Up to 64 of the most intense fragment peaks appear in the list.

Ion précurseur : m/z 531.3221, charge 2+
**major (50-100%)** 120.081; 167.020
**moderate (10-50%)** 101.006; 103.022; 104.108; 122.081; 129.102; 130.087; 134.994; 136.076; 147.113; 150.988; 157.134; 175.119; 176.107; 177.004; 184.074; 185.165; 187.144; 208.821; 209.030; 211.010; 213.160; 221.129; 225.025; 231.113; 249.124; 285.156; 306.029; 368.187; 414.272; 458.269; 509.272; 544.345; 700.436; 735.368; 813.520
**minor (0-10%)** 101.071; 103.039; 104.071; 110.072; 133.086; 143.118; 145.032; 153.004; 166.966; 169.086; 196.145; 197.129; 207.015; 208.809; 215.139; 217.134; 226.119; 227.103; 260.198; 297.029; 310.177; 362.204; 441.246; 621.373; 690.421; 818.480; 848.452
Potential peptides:
- FTLGVGQVIK, near certain, 99%
Modifications: none; Formula: C50H84N12O13; Monoisotopic mass: 1060.6281 Da; Residues whose order the peaks leave open: F1-T2, G4-V5, G6-V8
Peaks accounted for: 120.081 [imm. F]; 221.129 [a2]; 129.102 [y1-H2O]; 700.436 [y7]; 147.113 [y1]; 813.520 [y8]; 130.087 [y1-NH3]; 231.113 [b2-H2O]; 285.156 [internal VGQ]; 544.345 [y5]; 249.124 [b2]; 362.204 [b3]; 260.198 [y2]; 101.071 [imm. Q]

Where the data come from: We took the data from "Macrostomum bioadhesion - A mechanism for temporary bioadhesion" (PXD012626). The origin of the sample is Macrostomum lignano. Sample details: strain: DV1. The sample was digested using trypsin. Instrument used: Q Exactive. Fragmentation used: HCD.